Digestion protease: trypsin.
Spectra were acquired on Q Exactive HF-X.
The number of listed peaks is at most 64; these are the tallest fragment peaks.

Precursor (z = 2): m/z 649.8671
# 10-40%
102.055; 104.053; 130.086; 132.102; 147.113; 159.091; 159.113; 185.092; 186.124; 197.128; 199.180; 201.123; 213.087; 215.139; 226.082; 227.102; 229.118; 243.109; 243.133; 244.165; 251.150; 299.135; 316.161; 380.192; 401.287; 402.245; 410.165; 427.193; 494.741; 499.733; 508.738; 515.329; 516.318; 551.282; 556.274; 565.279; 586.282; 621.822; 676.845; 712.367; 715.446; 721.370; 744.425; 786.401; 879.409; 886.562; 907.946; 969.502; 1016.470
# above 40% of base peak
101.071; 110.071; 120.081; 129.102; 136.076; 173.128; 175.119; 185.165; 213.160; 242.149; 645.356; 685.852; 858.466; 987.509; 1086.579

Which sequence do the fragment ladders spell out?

The precursor sits at m/z 649.8671 with charge 2+, so the neutral mass is 1297.720 Da.

y ladder, starting at 19.018 for water plus a proton, read from the C-terminus:
y1 175.119: +156.101 = R
y3 401.287: +226.168 = possibly L/I + L/I
y4 516.318: +115.031 = D
y5 645.356: +129.038 = E
y6 744.425: +99.069 = V
y7 858.466: +114.041 = N
y8 987.509: +129.043 = E
y9 1086.579: +99.070 = V
Final y -> MH+: 212.15 = tentatively L/I + V, order unknown

From these steps alone: [212.15]VENVED[226.168]R.

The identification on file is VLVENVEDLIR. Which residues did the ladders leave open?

212.15 = VL (calculated 212.152)
226.168 = LI (calculated 226.168)
The peptide's calculated mass is 1297.724 Da.

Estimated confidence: 99%
Annotated peaks:
102.055  Imm-E
175.119  y1
185.165  a2
213.160  b2
401.287  y3
516.318  y4
645.356  y5
744.425  y6
858.466  y7
969.502  y8-H2O
987.509  y8
1086.579  y9